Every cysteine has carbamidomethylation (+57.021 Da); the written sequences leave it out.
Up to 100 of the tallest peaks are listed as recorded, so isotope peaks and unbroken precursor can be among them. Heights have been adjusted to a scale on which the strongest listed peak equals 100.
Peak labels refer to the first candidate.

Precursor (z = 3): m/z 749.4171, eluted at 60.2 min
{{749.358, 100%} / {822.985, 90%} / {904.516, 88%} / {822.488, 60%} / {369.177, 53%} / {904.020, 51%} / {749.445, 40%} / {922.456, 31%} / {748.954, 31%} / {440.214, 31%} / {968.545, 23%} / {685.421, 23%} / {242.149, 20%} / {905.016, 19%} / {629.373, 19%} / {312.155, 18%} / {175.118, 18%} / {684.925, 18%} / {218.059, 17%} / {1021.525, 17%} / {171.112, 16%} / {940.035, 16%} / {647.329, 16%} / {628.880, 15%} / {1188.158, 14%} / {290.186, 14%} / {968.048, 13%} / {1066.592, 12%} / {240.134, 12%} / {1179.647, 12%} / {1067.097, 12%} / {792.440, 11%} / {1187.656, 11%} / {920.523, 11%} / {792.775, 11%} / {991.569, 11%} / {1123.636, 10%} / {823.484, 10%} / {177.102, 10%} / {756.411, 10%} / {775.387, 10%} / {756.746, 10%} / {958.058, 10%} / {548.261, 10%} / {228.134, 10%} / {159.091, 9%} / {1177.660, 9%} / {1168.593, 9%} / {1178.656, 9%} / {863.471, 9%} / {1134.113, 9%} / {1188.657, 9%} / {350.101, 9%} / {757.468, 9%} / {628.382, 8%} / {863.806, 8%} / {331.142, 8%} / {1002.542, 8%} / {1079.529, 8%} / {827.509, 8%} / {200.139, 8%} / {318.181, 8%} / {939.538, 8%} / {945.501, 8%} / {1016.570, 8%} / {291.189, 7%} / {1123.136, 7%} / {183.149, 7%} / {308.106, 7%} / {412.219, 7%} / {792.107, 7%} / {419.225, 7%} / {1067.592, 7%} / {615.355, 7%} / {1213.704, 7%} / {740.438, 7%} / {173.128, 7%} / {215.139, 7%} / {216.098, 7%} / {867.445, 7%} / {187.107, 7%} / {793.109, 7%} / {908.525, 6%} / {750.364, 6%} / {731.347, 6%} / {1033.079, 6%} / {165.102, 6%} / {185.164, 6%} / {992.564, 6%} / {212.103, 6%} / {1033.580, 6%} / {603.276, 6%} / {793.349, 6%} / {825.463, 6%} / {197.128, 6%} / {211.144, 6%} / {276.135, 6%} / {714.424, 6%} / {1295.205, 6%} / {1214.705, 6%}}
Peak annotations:
175.118,y1
200.139,y3-NH3++
242.149,internal LGA
312.155,b3
369.177,b4
412.219,a5
440.214,b5
603.276,b6
628.382,y11++
684.925,y12++
685.421,y12++ 13C
740.438,y13-NH3++
822.488,y14++
822.985,y14++ 13C
823.484,y14++ 13C2
904.020,y15++
904.516,y15++ 13C
905.016,y15++ 13C2
939.538,y16++
940.035,y16++ 13C
968.048,y17++
968.545,y17++ 13C
What it could be:
1. (pyro)-QSLGAYFQLTQAVRLGNLKR (90%)
Mods: cyclisation to pyroglutamate on the N-terminus; Theoretical neutral mass: 2245.2331 Da; Backbone bonds with an ion: 7 of 19; From protein: Probable 26S proteasome non-ATPase regulatory subunit 3 (Rpn3, P25161); Residues: 316-335; Organism: Drosophila melanogaster
Likely interfering peptide: FCVGKYPNIFVFQVQNMR (3+, m/z 749.71): b2 308.106, y4 548.261, y5 647.329, y6 775.387, y7 922.456, y8 1021.525, b9 1079.529, y9 1168.593

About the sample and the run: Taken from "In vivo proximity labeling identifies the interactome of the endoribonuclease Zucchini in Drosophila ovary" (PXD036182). Sample: Drosophila melanogaster. Conditions of this sample: material: ovary; genotype: transgenic Zucchini-TurboID; treatment: bait: Zucchini-TurboID; extract: streptavidin-enriched biotinylated peptides. Proteolysis was carried out with trypsin. Note that the data were acquired on Orbitrap Eclipse with HCD fragmentation.